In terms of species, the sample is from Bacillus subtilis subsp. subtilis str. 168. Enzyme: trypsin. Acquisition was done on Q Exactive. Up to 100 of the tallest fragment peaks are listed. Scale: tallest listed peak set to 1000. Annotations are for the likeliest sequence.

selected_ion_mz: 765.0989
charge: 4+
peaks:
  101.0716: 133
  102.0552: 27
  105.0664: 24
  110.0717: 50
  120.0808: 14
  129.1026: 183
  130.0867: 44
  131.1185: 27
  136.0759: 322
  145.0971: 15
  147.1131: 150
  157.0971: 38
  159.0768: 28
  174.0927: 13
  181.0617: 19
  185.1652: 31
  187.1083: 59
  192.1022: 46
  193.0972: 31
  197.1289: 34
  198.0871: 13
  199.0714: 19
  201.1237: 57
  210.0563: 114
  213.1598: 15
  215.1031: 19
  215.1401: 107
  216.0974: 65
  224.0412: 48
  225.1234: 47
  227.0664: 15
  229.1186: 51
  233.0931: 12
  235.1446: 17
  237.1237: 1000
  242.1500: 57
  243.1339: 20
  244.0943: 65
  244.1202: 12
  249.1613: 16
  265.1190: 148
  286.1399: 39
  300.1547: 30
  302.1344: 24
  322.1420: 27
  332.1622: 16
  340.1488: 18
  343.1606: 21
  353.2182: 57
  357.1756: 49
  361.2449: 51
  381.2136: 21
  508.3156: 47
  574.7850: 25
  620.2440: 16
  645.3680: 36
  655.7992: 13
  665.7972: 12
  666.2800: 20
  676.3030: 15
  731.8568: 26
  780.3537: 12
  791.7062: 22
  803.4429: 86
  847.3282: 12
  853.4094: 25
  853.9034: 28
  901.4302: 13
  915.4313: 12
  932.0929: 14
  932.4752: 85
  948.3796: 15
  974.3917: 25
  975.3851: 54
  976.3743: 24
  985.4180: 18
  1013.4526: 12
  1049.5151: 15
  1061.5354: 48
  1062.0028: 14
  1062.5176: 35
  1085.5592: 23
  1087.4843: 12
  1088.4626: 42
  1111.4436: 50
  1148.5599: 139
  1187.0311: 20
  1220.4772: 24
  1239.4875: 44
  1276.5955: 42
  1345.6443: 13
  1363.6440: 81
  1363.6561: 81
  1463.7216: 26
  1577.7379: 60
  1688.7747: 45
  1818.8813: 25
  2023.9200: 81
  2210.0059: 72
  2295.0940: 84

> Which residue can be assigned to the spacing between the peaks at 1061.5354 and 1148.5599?
The spacing of 87.0245 matches serine (S), whose residue mass is 87.0320.

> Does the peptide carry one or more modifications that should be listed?
Yes. Modification(s): deamidation on N8.

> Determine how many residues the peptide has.
27 residues in total.

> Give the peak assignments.
147.1131 y1 +K | 361.2449 y3 +TI | 508.3156 y4 +F | 645.3680 y5 +H | 803.4429 y7 +GT | 932.4752 y8 +E | 1061.5354 y9 +E | 1148.5599 y10 +S | 574.7850 y10(2+) | 1276.5955 y11 +Q | 1363.6440 y12 +S | 731.8568 y13(2+) +V | 1577.7379 y14 +D | 853.4094 y15(2+) +Q | 1818.8813 y16 +L | 265.1190 b2 +TY | 322.1420 b3 +G | 948.3796 b9 | 1111.4436 b10 +Y | 1239.4875 b11 +Q | 620.2440 b11(2+) | 129.1026 y1-H2O | 130.0867 y1-NH3 | 1345.6443 y12-H2O | 1688.7747 y15-NH3 | 901.4302 y16-NH3(2+) | 237.1237 a2 | 159.0768 int. GT | 187.1083 int. VS | 197.1289 int. TI-H2O | 198.0871 int. SQ-H2O | 215.1031 int. DV | 215.1401 int. TI | 216.0974 int. SQ | 242.1500 int. QL | 244.0943 int. QD | 302.1344 int. DVS | 343.1606 int. QDV | 357.1756 int. LQD | 101.0716 Imm-Q | 102.0552 Imm-E | 110.0717 Imm-H | 120.0808 Imm-F | 136.0759 Imm-Y | 853.9034 y15(2+) iso1

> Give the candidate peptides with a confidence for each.
TYGTGTHN(deam)DYQLQDVSQSEEGTHFTIK 90%

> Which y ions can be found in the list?
y1, y3, y4, y5, y7, y8, y9, y10, y11, y12, y13, y14, y15 and y16.

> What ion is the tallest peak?
For m/z 237.1237, the assignment is a2: the first 2 residues (TY), charge 1+, minus CO.

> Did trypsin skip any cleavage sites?
Zero missed sites.